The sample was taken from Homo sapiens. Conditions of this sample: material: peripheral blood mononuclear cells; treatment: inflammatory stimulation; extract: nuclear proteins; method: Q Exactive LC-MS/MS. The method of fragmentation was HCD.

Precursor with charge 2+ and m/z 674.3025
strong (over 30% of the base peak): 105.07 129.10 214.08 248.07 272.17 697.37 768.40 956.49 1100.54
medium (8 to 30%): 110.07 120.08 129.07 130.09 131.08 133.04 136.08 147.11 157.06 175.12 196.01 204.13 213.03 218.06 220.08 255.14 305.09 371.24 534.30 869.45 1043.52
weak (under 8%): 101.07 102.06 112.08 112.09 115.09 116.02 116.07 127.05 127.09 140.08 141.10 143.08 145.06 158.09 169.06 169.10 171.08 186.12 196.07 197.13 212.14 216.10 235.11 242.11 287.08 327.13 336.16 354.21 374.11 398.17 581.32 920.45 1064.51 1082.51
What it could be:
* SC[Carbamidomethyl]GSSTAYYVPR: secure
Mods: carbamidomethylation on C2 | Chemical formula: C57H86N16O20S | Precursor mass error: -1.5 ppm | Protein match: Keratin-associated protein 26-1 (KRTAP26-1, Q6PEX3) | Organism: Homo sapiens
Fragment ions: 112.09 Imm-R-NH3, 127.05 internal GS-H2O, 133.04 Imm-C(cam), 136.08 Imm-Y, 145.06 internal GS, 158.09 y1-NH3, 175.12 y1, 197.13 internal VP, 218.06 internal C[Carbamidomethyl]G, 220.08 a2, 235.11 internal AY, 248.07 b2, 255.14 y2-NH3, 272.17 y2, 287.08 b3-H2O, 305.09 b3, 327.13 internal YY, 336.16 internal TAY, 354.21 y3-NH3, 371.24 y3, 374.11 b4-H2O, 398.17 internal AYY, 534.30 y4, 697.37 y5, 768.40 y6, 869.45 y7, 956.49 y8, 1043.52 y9, 1100.54 y10